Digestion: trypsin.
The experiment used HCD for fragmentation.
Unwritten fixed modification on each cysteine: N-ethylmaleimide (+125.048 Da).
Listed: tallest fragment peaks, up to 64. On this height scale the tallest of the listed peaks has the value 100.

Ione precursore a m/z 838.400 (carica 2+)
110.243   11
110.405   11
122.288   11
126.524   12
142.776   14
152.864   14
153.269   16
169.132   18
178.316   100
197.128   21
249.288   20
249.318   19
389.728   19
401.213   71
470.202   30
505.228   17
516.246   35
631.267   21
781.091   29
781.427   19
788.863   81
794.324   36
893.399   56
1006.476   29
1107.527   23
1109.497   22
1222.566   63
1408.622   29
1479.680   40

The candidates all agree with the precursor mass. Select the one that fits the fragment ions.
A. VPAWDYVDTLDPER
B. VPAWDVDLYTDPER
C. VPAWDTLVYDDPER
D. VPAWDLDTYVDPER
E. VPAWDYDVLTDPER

C
How many b and y ions match? 8 for A, 8 for B, 12 for C, 8 for D and 8 for E.

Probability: 0.99
Peaks accounted for: 401.213 y3, 516.246 y4, 631.267 y5, 794.324 y6, 893.399 y7, 1006.476 y8, 1107.527 y9, 1222.566 y10, 1408.622 y11, 1479.680 y12, 788.863 y13 2+, 197.128 b2, 169.132 a2, 470.202 int PAWD